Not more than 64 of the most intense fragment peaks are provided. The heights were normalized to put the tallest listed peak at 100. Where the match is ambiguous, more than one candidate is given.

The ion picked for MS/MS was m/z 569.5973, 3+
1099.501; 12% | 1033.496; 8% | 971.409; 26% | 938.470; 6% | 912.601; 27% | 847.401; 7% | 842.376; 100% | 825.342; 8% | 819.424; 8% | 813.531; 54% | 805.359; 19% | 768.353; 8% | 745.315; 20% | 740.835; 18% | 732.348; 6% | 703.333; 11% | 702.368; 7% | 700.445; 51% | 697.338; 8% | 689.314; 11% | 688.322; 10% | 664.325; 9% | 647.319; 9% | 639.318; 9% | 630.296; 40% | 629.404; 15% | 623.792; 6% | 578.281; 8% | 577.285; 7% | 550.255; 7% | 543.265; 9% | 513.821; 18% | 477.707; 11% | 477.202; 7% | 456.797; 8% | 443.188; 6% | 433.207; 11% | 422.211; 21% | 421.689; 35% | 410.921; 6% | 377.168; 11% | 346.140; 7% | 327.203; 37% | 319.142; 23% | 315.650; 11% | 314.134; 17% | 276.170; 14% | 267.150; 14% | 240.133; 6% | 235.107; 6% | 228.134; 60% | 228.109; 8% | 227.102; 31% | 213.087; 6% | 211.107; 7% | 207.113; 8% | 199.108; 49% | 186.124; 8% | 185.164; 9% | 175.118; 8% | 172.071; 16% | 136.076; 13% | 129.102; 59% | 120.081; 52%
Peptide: PESFFKEPDSGSHSR
Confidence: near certain
Lower-ranked matches: n/a
Modifications: none | Molecular formula: C74H107N21O26 | Calculated mass: 1705.7696 Da | Precursor mass error: +0.3 ppm | Matched intensity: 48% | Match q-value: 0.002 | From protein: WW domain-containing transcription regulator protein 1 (Wwtr1, Q9EPK5) | Specificity: one end was not made by the enzyme | Order not shown by the fragments: G11-S14
Assignments: imm(F) at 120.081; y1 at 175.118; a2 at 199.108; int PD at 213.087; b2 at 227.102; y4-NH3 2+ at 235.107; int FK at 276.170; b3 at 314.134; y6 2+ at 315.650; y8 2+ at 421.689; b7 2+ at 433.207; b4-H2O at 443.188; y9-H2O 2+ at 477.202; y9-NH3 2+ at 477.707; y5 at 543.265; y10 2+ at 550.255; y11 2+ at 623.792; y6 at 630.296; y12-H2O 2+ at 688.322; y12 2+ at 697.338; y13 2+ at 740.835; y7 at 745.315; y14 2+ at 805.359; y8-NH3 at 825.342; y8 at 842.376; b7-H2O at 847.401; y9 at 971.409; y10 at 1099.501

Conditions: The sample derives from Mus musculus. Recorded for this sample: strain: NRAS-mutated mouse melanoma cells; material: cultured melanoma cells; medium: HAM F-12 with 10% fetal bovine serum; extract: anti-ARAF immunoprecipitation, on-bead tryptic digest. The protease used was trypsin. Spectra from Q Exactive HF-X, fragmentation method HCD.